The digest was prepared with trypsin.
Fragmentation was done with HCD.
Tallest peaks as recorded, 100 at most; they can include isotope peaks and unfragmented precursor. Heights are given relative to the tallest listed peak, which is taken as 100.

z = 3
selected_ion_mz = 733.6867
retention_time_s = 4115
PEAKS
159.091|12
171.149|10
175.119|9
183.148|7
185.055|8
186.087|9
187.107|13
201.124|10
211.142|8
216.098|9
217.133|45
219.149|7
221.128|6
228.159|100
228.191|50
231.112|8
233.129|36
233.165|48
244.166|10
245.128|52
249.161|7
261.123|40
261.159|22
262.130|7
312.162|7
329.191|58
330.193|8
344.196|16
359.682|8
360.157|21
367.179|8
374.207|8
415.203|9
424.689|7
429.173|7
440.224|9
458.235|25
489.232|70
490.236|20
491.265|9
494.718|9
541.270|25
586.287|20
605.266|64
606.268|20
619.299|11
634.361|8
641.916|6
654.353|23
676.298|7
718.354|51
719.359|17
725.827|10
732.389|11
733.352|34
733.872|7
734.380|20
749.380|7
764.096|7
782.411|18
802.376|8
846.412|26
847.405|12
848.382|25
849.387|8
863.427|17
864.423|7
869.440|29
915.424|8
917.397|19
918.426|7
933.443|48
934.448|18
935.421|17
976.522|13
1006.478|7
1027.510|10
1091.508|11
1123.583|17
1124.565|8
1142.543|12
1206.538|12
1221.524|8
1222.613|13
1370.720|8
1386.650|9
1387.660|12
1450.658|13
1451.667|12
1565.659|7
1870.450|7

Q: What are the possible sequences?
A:
#1 LFPYLDPFDSASQLM(ox)EPGR (prob. 0.99)

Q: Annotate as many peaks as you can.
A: y1 175.119 | a2 233.165 | b2 261.159 | y3-NH3 312.162 | y3 329.191 | y3 iso1 330.193 | y6(2+) 359.682 | internal DPF 360.157 | internal PYL 374.207 | y7-NH3(2+) 415.203 | y4-H2O 440.224 | y4 458.235 | internal PYLD 489.232 | internal PYLD iso1 490.236 | y5-CH4SO 541.270 | internal PYLDP 586.287 | y5 605.266 | y5 iso1 606.268 | b5 634.361 | y6-CH4SO 654.353 | y6 718.354 | y6 iso1 719.359 | y13(2+) 725.827 | internal PYLDPF 733.352 | b6 749.380 | y7-CH4SO 782.411 | y7 846.412 | y8-CH4SO 869.440 | y8-H2O 915.424 | y8 933.443 | y8 iso1 934.448 | y10-CH4SO 1027.510 | y10 1091.508 | y11-CH4SO 1142.543 | y11 1206.538 | y13 1450.658 | y13 iso1 1451.667 | y14 1565.659

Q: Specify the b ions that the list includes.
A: b2, b5 and b6.

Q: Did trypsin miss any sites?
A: Zero.

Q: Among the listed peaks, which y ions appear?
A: y1, y3, y4, y5, y6, y7, y8, y10, y11, y13 and y14.